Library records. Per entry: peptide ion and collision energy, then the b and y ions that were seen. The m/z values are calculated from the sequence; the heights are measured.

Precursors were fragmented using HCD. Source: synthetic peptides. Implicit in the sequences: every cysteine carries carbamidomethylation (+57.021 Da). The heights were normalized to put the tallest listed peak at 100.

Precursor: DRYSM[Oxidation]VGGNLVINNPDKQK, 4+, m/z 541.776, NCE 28
147.113	27	y1
275.171	4	y2
335.137	16	b5++
384.671	4	b6++
403.266	3	y3
413.182	10	b7++
466.256	4	y13+++
478.762	31	y8++
499.279	13	y14+++
518.293	4	y4
522.231	11	b4
528.296	59	y9++
555.256	11	b10++
584.838	19	y10++
615.346	12	y5
641.859	15	y11++
669.266	63	b5
670.370	50	y12++
698.881	100	y13++
729.389	7	y6
748.415	27	y14++
768.334	8	b6
825.356	5	b7
843.432	12	y7
882.377	6	b8
956.516	11	y8
996.420	6	b9
1055.584	6	y9

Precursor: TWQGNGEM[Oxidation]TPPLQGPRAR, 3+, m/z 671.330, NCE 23
175.119	1	y1
278.669	2	y5++
288.134	40	b2
342.699	1	y6++
416.193	8	b3
473.214	2	b4
496.293	11	y9++
546.817	6	y10++
587.257	2	b5
620.335	6	y11++
684.856	5	y12++
713.367	14	y13++
770.388	9	y14++
798.899	69	y15++
862.928	100	y16++
1021.404	1	b9

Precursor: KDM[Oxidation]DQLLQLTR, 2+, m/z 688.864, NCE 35
175.119	60	y1
244.129	32	b2
276.167	37	y2
389.251	49	y3
506.192	21	b4
517.309	72	y4
567.303	1	y9++
630.393	100	y5
634.250	5	b5
743.477	71	y6
747.334	9	b6
860.418	6	b7
871.536	84	y7
986.563	50	y8
988.477	4	b8
1101.561	1	b9
1133.598	10	y9
1248.625	18	y10

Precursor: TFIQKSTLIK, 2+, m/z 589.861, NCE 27
147.113	45	y1
249.123	100	b2
260.197	19	y2
362.207	19	b3
373.281	4	y3
403.724	1	b7++
409.261	5	y7++
460.266	3	b8++
465.803	98	y8++
474.329	6	y4
490.266	10	b4
516.808	1	b9++
539.337	35	y9++
561.361	23	y5
618.361	4	b5
689.456	41	y6
705.393	4	b6
806.441	5	b7
817.514	57	y7
919.525	18	b8
930.598	61	y8
1032.609	15	b9
1077.667	1	y9

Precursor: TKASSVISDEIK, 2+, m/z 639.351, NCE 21
147.113	8	y1
230.150	67	b2
260.197	23	y2
301.187	17	b3
388.219	8	b4
389.239	9	y3
475.251	5	b5
504.266	4	y4
509.756	1	b10++
566.298	1	b11++
574.320	16	b6
588.827	10	y11++
591.298	15	y5
687.404	13	b7
704.383	20	y6
803.451	8	y7
889.463	9	b9
890.483	16	y8
977.515	33	y9
1018.505	20	b10
1048.552	100	y10
1131.589	9	b11

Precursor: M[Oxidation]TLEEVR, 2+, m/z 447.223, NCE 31
175.119	19	y1
249.090	25	b2
274.187	42	y2
323.182	9	y5++
362.174	5	b3
403.230	35	y3
532.273	100	y4
645.357	96	y5
746.404	31	y6

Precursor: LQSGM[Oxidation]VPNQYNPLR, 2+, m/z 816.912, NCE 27
175.119	4	y1
242.150	22	b2
288.203	1	y2
329.182	6	b3
385.256	20	y3
386.203	1	b4
499.299	10	y4
501.262	4	y8++
533.239	7	b5
550.796	1	y9++
624.314	1	y10++
632.307	14	b6
652.824	1	y11++
662.362	6	y5
696.340	6	y12++
729.360	1	b7
760.370	2	y13++
790.421	3	y6
843.403	1	b8
904.464	3	y7
971.461	1	b9
1001.516	100	y8
1100.585	11	y9
1134.525	1	b10
1247.620	2	y10
1248.568	3	b11
1304.642	6	y11
1345.620	1	b12
1391.674	21	y12
1458.705	1	b13

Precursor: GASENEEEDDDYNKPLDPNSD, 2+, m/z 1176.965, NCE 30
129.066	6	b2
216.098	14	b3
221.077	3	y2
335.120	9	y3
345.140	4	b4
432.173	100	y4
459.183	4	b5
547.199	21	y5
588.226	9	b6
717.269	5	b7
757.336	51	y7
885.431	18	y8
999.474	10	y9
1162.537	8	y10
1277.564	7	y11
1392.591	6	y12
1507.618	8	y13
1636.661	5	y14
1765.703	3	y15
1921.757	4	b17

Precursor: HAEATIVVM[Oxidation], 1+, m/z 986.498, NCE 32
166.053	16	y1
209.103	67	b2
265.122	15	y2
338.146	46	b3
409.183	38	b4
510.231	84	b5
623.315	87	b6
722.383	100	b7
821.452	42	b8

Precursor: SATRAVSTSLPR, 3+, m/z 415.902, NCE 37
136.589	2	y2++
159.076	26	b2
175.119	65	y1
193.132	2	y3++
208.616	5	b4++
244.135	3	b5++
260.124	1	b3
272.172	94	y2
385.256	28	y3
416.225	54	b4
472.288	100	y4
487.262	44	b5
493.791	4	y9++
544.315	47	y10++
573.336	39	y5
579.833	14	y11++
586.331	23	b6
660.367	53	y6
673.363	12	b7
759.436	7	y7
774.410	4	b8
830.473	12	y8
861.442	3	b9